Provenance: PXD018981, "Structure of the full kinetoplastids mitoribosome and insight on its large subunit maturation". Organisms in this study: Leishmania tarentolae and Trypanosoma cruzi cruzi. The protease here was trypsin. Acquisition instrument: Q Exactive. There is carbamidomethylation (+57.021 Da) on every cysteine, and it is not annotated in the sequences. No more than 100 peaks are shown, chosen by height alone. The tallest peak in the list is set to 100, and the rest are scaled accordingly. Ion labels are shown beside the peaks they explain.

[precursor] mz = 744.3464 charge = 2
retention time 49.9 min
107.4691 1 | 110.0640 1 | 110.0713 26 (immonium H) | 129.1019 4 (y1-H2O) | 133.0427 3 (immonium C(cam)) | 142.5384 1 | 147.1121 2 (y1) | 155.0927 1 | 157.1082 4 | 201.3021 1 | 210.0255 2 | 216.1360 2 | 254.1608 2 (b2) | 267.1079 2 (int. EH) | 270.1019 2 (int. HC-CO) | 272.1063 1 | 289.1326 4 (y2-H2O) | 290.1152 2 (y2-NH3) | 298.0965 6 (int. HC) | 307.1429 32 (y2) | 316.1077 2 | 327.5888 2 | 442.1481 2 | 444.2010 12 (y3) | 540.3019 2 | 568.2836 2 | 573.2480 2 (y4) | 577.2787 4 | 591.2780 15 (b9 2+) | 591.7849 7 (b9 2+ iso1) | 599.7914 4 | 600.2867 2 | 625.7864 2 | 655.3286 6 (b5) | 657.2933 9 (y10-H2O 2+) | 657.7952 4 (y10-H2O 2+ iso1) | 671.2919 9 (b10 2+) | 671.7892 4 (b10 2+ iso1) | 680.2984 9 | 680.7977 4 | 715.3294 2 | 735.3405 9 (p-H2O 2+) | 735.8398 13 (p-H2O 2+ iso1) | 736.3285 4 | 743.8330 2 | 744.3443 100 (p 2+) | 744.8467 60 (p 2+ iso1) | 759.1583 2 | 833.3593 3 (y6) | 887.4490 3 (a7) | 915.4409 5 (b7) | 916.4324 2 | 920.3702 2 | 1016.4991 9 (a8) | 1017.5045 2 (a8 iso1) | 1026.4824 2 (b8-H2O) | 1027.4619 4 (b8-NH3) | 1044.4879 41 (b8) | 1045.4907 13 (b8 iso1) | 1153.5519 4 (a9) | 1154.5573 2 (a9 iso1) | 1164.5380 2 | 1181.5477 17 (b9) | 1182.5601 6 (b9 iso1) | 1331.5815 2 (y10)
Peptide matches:
#1 RPQWSPYEHCK (confidence 99%)
Matched intensity: 87% | Cleavages seen: 7 of 10 | Observed mass: 1486.678 Da